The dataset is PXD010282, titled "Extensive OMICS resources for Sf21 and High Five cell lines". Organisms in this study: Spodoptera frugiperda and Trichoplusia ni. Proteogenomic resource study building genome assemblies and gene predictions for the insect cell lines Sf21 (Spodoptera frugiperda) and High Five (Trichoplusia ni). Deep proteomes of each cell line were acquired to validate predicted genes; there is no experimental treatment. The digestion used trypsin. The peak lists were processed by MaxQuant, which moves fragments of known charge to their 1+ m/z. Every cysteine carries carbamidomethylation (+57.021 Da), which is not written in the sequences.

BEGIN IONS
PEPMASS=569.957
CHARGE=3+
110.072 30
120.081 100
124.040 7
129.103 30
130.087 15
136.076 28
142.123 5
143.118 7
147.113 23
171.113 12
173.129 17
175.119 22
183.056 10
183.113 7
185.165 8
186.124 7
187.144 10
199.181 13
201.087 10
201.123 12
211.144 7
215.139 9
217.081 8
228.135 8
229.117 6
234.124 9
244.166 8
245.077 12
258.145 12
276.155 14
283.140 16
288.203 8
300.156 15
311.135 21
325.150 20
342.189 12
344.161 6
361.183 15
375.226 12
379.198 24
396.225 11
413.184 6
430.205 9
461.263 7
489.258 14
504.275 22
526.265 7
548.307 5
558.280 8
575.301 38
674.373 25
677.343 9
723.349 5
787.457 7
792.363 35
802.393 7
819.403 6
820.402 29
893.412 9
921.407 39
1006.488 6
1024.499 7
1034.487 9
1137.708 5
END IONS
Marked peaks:
- 120.081: immonium F
- 921.407: b8+
- 575.301: y5+
- 792.363: b7+
- 129.103: y1-H2O+
- 674.373: y6+
- 147.113: y1+
- 300.156: internal VAE
- 130.087: y1-NH3+
- 489.258: b4+
- 276.155: y2+
- 342.189: b3+
- 201.123: internal EV-CO
- 171.113: internal VA
- 375.226: y3+
- 258.145: y2-H2O+
- 245.077: internal DE
- 201.087: internal AE
- 1034.487: b9+
- 677.343: b6+
- 893.412: a8+
- 217.081: internal TD
- 558.280: b5-H2O+
- 787.457: y7+
- 461.263: a4+
- 143.118: internal VA-CO
- 229.117: internal EV
Peptide matches:
#1 RGQFSTDELVAEVEK: 0.99
PTMs: none; Molecular formula: C73H118N20O27; Monoisotopic mass: 1706.8475 Da; Explained intensity: 53%; Backbone bonds with an ion: 10 of 14; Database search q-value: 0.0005; Precursor neutral mass: 1706.849 Da; Residues the ladder does not order: R1-Q3, S5-T6, A11-E12